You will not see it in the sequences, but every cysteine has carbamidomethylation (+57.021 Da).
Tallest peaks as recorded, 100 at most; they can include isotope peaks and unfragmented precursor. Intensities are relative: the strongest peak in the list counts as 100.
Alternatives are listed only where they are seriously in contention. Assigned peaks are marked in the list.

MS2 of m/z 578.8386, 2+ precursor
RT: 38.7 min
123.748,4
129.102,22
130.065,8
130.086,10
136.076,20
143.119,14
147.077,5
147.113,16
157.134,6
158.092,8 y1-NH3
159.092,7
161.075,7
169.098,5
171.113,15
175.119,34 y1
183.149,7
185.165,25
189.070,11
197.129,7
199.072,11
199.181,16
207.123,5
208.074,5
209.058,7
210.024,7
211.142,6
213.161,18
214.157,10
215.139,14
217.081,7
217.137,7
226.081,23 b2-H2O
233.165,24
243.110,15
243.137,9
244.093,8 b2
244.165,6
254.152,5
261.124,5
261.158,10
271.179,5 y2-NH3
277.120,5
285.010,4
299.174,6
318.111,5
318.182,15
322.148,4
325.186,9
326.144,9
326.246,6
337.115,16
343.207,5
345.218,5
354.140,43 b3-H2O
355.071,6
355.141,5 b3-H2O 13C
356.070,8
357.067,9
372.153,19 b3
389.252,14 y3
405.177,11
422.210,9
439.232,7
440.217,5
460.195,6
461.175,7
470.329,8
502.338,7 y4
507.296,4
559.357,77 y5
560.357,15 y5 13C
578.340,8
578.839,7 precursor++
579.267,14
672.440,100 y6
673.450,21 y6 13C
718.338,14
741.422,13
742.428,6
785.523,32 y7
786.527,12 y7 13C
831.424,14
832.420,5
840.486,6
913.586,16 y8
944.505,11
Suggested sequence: ENQILGITLR, high, 99%
Elemental formula: C50H89N15O16
Calculated monoisotopic mass: 1155.6612 Da
Explained intensity: 41%
Bond coverage: 7 of 9
From protein: Coiled-coil domain-containing protein 14 (CCDC14, Q49A88)
Residues: 618-627
Species: Homo sapiens
Neutral mass: 1155.663 Da
Residues whose order the peaks leave open: E1-N2, T8-L9

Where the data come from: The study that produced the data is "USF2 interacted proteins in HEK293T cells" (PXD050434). organism=Homo sapiens. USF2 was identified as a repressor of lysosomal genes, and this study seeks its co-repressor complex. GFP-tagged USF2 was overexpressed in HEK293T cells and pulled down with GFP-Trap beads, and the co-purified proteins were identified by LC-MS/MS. Recorded for this sample: strain: HEK293T; material: cells; genotype: overexpression of GFP-USF2; treatment: GFP-Trap pull-down (bait GFP-USF2); extract: GFP-Trap eluate. For digestion, trypsin was used. MS instrument: Orbitrap Exploris 240 | fragmentation: HCD.